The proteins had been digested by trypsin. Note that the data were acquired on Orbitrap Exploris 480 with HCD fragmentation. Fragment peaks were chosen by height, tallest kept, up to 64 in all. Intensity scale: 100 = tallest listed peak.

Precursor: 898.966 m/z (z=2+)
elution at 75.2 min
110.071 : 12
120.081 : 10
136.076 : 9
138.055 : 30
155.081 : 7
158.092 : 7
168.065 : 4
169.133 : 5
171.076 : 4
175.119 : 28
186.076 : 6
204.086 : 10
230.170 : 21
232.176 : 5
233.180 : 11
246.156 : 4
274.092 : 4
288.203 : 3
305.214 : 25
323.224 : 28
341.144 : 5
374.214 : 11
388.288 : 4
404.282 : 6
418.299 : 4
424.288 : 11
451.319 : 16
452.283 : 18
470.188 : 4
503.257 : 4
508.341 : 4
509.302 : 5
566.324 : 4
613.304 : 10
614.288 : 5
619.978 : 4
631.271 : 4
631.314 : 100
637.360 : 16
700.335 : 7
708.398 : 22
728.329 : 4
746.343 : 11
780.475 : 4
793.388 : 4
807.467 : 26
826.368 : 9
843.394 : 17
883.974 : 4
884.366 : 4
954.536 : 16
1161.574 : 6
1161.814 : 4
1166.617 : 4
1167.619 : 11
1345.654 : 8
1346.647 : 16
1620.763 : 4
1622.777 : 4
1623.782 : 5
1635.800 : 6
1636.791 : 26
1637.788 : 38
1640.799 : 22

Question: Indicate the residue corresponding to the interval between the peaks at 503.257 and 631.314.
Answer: Gap: 128.057 | Match: glutamine (Q) | Residue mass: 128.059

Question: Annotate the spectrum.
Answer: y1 +R 175.119, y2 +A 246.156, y3 +Q 374.214, y4 +E 503.257, y5 +Q 631.314, y6 +N[Deamidated] 746.343, y7 +P 843.394, y13 1345.654, b1 +[TMTpro]-F 452.283, b2 +G 509.302, b3 +G 566.324, b4 +A 637.360, b5 +A 708.398, b6 +V 807.467, b7 +F 954.536, b9 +PN[Deamidated] 1166.617, y1-NH3 158.092, y5-H2O 613.304, y5-NH3 614.288, y6-H2O 728.329, y7-NH3 826.368, a1 424.288, internal-PN[Deamidated]Q 341.144, internal-PN[Deamidated]QE 470.188, immonium F 120.081, tag ion 305.214

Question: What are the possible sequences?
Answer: [TMTpro]-FGGAAVFPN[Deamidated]QEQAR (high, 99%)